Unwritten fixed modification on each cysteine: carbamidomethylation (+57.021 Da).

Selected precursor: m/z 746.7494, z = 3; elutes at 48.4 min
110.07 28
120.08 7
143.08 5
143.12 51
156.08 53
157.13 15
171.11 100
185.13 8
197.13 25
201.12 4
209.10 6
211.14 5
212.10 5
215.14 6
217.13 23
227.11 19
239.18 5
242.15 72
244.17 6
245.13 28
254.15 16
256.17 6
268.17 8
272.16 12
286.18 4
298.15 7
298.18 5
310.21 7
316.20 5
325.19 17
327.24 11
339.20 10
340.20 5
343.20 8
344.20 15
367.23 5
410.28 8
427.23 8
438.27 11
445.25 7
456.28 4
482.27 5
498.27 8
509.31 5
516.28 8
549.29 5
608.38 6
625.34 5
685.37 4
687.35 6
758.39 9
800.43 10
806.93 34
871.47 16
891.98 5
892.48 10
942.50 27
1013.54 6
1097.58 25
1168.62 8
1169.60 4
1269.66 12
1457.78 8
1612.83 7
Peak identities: 156.08 [y1 +H], 227.11 [y2 +A], 298.15 [y3 +A], 482.27 [y5 +AL], 758.39 [y7 +FE], 1097.58 [y10 +PNK], 549.29 [y10 2+], 1168.62 [y11 +A], 1269.66 [y12 +T], 1612.83 [y15 +PFV], 806.93 [y15 2+], 891.98 [y17 2+ +GL], 942.50 [y18 2+ +T], 171.11 [b2 +VA], 242.15 [b3 +A], 456.28 [b5 +LT], 209.10 [y2-H2O], 438.27 [b5-H2O], 608.38 [b7-H2O], 143.12 [a2], 143.08 [internal AA], 157.13 [internal AL-CO], 185.13 [internal AL], 197.13 [internal LT-H2O], 201.12 [internal VT], 211.14 [internal LP], 212.10 [internal PN], 215.14 [internal LT], 217.13 [internal PF-CO], 245.13 [internal PF], 254.15 [internal LTG-H2O], 256.17 [internal AAL], 268.17 [internal GLP], 272.16 [internal LTG], 286.18 [internal ALT], 340.20 [internal PNK], 343.20 [internal ALTG], 344.20 [internal PFV], 445.25 [internal PFVT], 516.28 [internal PFVTA], 687.35 [internal PNKFEA], 110.07 [imm. H], 120.08 [imm. F], 892.48 [y17 2+ M+1]
Candidates:
1. VAALTGLPFVTAPNKFEALAAH 99%
PTMs: none; Theoretical neutral mass: 2237.2208 Da; Bonds covered: 13 of 21; Neutral mass: 2237.226 Da; Order taken from the database: V1-A2, G6-L7, P8-V10, P13-K15, F16-E17, A18-L19

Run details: The sample was prepared from Homo sapiens. How were the ions fragmented? By HCD.